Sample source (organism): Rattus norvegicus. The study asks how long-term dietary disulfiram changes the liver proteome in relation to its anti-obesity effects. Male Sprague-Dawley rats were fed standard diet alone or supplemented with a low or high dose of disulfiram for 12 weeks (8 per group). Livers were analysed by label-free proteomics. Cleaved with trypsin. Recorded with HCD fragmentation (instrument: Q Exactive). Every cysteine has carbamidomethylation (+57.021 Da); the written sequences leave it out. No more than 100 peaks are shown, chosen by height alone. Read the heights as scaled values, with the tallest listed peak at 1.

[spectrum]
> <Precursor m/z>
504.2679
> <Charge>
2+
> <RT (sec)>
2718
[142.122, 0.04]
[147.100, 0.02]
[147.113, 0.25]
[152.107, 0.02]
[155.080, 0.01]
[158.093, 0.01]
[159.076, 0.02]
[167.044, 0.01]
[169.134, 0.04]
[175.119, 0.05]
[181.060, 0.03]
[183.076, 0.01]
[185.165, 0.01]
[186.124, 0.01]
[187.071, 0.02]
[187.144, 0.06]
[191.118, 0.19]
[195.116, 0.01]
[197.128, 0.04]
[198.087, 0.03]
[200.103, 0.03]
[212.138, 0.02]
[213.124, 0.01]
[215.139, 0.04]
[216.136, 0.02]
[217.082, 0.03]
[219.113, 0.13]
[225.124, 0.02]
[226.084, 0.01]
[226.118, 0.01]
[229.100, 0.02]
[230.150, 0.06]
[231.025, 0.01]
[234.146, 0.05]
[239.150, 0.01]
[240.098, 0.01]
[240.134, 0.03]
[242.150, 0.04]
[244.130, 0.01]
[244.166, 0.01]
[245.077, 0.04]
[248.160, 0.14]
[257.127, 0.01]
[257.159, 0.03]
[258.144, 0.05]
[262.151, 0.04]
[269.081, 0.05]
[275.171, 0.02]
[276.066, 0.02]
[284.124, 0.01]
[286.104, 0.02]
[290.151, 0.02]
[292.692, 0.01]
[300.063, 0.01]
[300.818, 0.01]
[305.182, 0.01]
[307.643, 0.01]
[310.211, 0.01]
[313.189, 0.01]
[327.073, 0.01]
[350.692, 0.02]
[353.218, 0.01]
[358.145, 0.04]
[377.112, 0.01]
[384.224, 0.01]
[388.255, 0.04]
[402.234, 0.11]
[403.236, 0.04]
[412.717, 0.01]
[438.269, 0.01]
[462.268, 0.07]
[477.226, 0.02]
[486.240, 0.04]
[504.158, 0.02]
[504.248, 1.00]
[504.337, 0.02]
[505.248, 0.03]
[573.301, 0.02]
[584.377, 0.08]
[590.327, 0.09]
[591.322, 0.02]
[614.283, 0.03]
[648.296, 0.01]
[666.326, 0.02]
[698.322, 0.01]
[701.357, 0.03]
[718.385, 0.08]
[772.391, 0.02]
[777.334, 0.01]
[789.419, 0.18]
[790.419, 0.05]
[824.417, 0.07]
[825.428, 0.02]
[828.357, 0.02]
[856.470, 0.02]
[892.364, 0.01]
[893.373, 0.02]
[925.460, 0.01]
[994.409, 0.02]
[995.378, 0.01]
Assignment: AFAQQSLSR
Confidence: 0.99
Calculated monoisotopic mass: 1006.5196 Da; Cleavages seen: 6 of 8; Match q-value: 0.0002; Precursor neutral mass: 1006.521 Da; Stretches of unproven order: A1-F2, S6-L7
Peak labels: 158.093 = y1-17, 175.119 = y1, 191.118 = a2, 219.113 = b2, 262.151 = y2, 290.151 = b3, 350.692 = y6-18^2, 462.268 = y4, 573.301 = y5-17, 590.327 = y5, 701.357 = y6-17, 718.385 = y6, 772.391 = y7-17, 789.419 = y7, 790.419 = y7 isotope